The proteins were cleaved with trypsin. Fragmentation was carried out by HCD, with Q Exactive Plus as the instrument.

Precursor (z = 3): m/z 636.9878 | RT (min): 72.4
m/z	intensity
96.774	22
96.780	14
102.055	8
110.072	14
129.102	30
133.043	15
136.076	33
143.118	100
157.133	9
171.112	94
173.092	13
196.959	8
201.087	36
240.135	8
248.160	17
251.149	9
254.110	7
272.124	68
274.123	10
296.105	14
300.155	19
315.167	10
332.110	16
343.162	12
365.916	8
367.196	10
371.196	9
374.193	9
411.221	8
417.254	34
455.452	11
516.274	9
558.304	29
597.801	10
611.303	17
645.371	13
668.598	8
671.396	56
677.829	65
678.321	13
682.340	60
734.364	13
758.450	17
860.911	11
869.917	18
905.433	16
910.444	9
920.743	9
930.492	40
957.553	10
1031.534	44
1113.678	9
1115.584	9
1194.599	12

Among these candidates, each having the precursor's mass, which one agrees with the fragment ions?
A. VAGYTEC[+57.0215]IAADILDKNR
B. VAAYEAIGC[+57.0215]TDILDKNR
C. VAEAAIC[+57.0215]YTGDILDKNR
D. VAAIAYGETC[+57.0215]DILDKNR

Select C (VAEAAIC[+57.0215]YTGDILDKNR).

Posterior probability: 99%
Assignments: 417.254 y(3) +KNR; 645.371 y(5) +LD; 758.450 y(6) +I; 930.492 y(8) +GD; 1031.534 y(9) +T; 516.274 y(9)++; 1194.599 y(10) +Y; 597.801 y(10)++; 677.829 y(11)++ +C[+57.0215]; 734.364 y(12)++ +I; 869.917 y(15)++ +EAA; 905.433 y(16)++ +A; 171.112 b(2) +VA; 300.155 b(3) +E; 371.196 b(4) +A; 860.911 y(15)-H2O++; 143.118 a(2); 173.092 int AE-CO; 201.087 int AE; 254.110 int AEA-H2O; 272.124 int AEA; 102.055 E immonium; 133.043 C(cam) immonium; 136.076 Y immonium
Likely also present: VHHIALLTDDIAAEYTK/3 at m/z 637.34, with 248.160 y(2); 374.193 b(3); 411.221 y(3); 611.303 y(5); 671.396 b(6); 682.340 y(6); 910.444 y(8)